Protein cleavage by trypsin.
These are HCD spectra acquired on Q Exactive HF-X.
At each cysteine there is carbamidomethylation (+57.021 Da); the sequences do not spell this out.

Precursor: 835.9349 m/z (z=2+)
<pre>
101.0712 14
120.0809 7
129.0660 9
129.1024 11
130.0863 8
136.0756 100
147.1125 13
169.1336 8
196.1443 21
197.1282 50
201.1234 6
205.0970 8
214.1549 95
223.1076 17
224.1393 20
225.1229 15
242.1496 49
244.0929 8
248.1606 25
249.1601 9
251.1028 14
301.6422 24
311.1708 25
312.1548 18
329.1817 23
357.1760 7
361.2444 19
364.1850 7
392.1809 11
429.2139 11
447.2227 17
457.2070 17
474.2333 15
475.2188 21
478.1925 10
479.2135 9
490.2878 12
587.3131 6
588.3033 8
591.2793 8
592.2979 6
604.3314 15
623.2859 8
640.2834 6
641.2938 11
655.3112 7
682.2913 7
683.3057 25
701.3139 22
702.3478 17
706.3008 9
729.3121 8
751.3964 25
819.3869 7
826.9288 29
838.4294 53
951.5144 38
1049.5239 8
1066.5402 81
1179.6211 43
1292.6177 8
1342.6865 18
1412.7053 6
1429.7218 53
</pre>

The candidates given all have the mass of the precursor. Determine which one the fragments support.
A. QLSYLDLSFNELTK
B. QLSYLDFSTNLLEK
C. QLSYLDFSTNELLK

Answer: A

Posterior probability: 99%
Identified fragments: a1 (101.07) | imm. F (120.08) | y1-H2O (129.10) | y1-NH3 (130.09) | imm. Y (136.08) | y1 (147.11) | int(LS) (201.12) | a2 (214.15) | int(SY-CO) (223.11) | b2-H2O (224.14) | b2-NH3 (225.12) | b2 (242.15) | int(NE) (244.09) | y2 (248.16) | int(SY) (251.10) | b3-H2O (311.17) | b3-NH3 (312.15) | b3 (329.18) | int(NEL) (357.18) | y3 (361.24) | int(LSY) (364.19) | int(YLD) (392.18) | b4-H2O (474.23) | b4-NH3 (475.22) | int(SFNE) (478.19) | int(SYLD) (479.21) | y4 (490.29) | b5-H2O (587.31) | b5-NH3 (588.30) | y5 (604.33) | b6-H2O (702.35) | y6 (751.40) | prec-H2O^2 (826.93) | y7 (838.43) | y8 (951.51) | b9-H2O (1049.52) | y9 (1066.54) | y10 (1179.62) | b11-H2O (1292.62) | y11 (1342.69) | y12-NH3 (1412.71) | y12 (1429.72)